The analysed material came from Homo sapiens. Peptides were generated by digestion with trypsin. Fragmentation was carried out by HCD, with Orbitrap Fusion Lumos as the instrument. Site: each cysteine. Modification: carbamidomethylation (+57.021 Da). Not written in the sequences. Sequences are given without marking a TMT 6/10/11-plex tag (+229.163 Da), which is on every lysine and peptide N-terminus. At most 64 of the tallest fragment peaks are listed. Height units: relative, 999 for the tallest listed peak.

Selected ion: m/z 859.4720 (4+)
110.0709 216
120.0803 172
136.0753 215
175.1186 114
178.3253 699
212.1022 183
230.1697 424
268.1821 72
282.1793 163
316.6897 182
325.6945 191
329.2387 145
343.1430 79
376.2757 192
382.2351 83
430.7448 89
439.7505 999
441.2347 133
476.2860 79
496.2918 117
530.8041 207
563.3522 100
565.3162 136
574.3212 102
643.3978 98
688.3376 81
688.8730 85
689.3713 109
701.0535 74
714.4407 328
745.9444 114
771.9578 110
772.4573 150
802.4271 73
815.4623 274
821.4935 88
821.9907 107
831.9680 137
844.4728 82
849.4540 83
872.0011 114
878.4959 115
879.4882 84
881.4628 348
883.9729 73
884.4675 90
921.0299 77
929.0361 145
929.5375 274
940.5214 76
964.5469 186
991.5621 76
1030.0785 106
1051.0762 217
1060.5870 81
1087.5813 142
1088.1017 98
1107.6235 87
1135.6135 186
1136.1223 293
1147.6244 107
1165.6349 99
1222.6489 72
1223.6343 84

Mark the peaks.
  110.0709 H immonium
  175.1186 y1+
  212.1022 int(PN)
  230.1697 tag ion
  282.1793 b3++
  316.6897 b4-H2O++
  325.6945 b4++
  329.2387 b1+
  343.1430 int(PNM)
  382.2351 b5++
  430.7448 b6-H2O++
  439.7505 b6++
  441.2347 int(PLET)
  476.2860 y4+
  496.2918 b7++
  530.8041 b8-H2O++
  563.3522 b3+
  574.3212 b9-H2O++
  643.3978 y9++
  688.8730 b11++
  689.3713 b11++ 13C
  714.4407 y11++
  771.9578 y12++
  772.4573 y12++ 13C
  815.4623 y7+
  821.4935 y13++
  821.9907 y13++ 13C
  872.0011 y14++
  878.4959 b6+
  929.0361 y15++
  929.5375 y15++ 13C
  964.5469 y16++
  991.5621 b7+
  1030.0785 y17++
  1060.5870 b8-H2O+
  1087.5813 b27+++
  1135.6135 y19++
  1136.1223 y19++ 13C
  1147.6244 b9-H2O+
  1165.6349 b9+
  1222.6489 y21++

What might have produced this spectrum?
VPHSLDLSSPNMANTVN(+0.98)AALKPLETLSR - 95%

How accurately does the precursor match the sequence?
The expected m/z is 859.4734, making the error -1.6 ppm.